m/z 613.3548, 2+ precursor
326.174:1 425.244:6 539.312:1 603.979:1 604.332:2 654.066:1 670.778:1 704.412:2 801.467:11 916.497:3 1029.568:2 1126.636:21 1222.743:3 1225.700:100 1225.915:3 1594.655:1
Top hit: VPLDPALMRTL
Assignment confidence: very strong
Error: +4.1 ppm; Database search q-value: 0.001; Source protein: Cytosolic Fe-S cluster assembly factor NUBP2 (NUBP2, Q9Y5Y2); Location: 226-236; Taxon: Homo sapiens; Neutral mass: 1224.695 Da; Order not fixed by the main ion series: A6-L11
Peak annotations: int(PLD) = 326.174 | b4 = 425.244 | y6 = 704.412 | y7 = 801.467 | y8 = 916.497 | y9 = 1029.568 | y10 = 1126.636 | p = 1225.700

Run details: The biological material was derived from Homo sapiens. Experimental condition: material: pancreatic islets; clinical group: non-diabetic donor; treatment: none (untreated); extract: HLA class I-bound peptides (W6/32 immunoprecipitation). Protease digestion: not performed. MS instrument: timsTOF SCP.